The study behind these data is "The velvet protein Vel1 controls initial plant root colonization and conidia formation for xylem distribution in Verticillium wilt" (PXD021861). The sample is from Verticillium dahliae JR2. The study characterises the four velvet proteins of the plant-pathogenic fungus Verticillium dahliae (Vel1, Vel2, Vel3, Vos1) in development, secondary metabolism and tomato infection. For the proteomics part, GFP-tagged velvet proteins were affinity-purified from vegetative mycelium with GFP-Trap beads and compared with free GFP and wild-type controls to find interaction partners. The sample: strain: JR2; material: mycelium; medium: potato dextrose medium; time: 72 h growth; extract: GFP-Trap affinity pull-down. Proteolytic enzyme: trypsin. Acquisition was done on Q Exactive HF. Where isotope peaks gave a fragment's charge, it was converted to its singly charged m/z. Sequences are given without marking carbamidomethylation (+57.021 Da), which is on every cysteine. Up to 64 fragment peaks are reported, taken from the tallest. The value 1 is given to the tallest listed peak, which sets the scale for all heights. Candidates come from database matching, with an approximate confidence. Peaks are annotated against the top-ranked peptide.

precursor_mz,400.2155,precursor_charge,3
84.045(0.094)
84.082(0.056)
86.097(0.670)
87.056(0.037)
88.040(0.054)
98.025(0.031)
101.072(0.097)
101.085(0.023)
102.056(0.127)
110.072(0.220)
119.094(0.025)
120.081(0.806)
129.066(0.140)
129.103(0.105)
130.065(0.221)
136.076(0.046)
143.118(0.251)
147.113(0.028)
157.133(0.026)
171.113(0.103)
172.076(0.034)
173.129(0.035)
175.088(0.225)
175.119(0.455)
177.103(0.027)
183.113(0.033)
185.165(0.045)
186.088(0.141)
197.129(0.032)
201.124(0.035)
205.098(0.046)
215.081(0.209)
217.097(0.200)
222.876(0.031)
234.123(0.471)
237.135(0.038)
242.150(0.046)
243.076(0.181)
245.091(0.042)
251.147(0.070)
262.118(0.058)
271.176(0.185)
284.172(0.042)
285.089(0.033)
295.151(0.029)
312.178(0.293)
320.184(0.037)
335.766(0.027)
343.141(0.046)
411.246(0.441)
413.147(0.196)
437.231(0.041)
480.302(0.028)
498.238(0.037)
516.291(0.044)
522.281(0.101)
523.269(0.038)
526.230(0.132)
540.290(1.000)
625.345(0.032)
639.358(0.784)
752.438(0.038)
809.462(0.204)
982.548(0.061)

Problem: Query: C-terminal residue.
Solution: It is arginine (R).

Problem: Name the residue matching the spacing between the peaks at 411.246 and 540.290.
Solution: Measured gap 129.044 versus residue mass 129.043: a match to glutamate (E).

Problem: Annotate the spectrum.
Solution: y(1)+ +R (175.119), y(2)+ +H (312.178), y(3)+ +V (411.246), y(4)+ +E (540.290), y(5)+ +V (639.358), y(5)++ (320.184), y(6)+ +L (752.438), y(7)+ +G (809.462), b(2)+ +NF (262.118), y(2)-NH3+ (295.151), y(4)-H2O+ (522.281), b(2)-NH3+ (245.091), a(1)+ (87.056), a(2)+ (234.123), int GA-CO (101.072), int GA (129.066), int GL-CO (143.118), int GL (171.113), int FG-CO (177.103), int GAG (186.088), int FG (205.098), int VH (237.135), int AGL (242.150), imm E-H2O (84.045), imm L/I (86.097), imm E (102.056), imm H (110.072), imm F (120.081)

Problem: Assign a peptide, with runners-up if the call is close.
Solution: NFGAGLVEVHR, 0.99

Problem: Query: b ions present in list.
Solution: b2.